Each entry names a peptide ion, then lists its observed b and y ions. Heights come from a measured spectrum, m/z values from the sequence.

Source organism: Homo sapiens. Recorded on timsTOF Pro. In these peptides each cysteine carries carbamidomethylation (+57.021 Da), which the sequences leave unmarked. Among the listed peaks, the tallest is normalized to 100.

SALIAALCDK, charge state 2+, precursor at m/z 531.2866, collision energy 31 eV
272.16,35 b3
422.17,37 y3
456.28,51 b5
535.25,32 y4
606.29,47 y5
640.40,44 b7
677.33,50 y6
790.41,100 y7
903.50,47 y8
915.46,35 b9

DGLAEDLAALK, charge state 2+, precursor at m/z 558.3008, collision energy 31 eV
286.14,53 b3
331.23,21 y3
402.27,77 y4
486.22,55 b5
515.36,55 y5
630.38,84 y6
759.42,100 y7
830.46,81 y8
943.55,47 y9

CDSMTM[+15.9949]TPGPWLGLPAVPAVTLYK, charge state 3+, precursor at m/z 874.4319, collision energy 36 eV
312.19,66 y5²⁺
363.10,48 b3
423.26,58 y3
445.77,71 y8²⁺
494.14,48 b4
524.31,42 y4
529.82,85 y10²⁺
586.36,57 y11²⁺
623.38,67 y5
694.41,56 y6
791.47,44 y7
890.53,32 y8
961.57,52 y9
1058.62,100 y10
1094.40,44 b10
1171.71,45 y11
1228.73,34 y12
1280.47,37 b11
1341.81,34 y13
1450.58,13 b13
1527.89,7 y14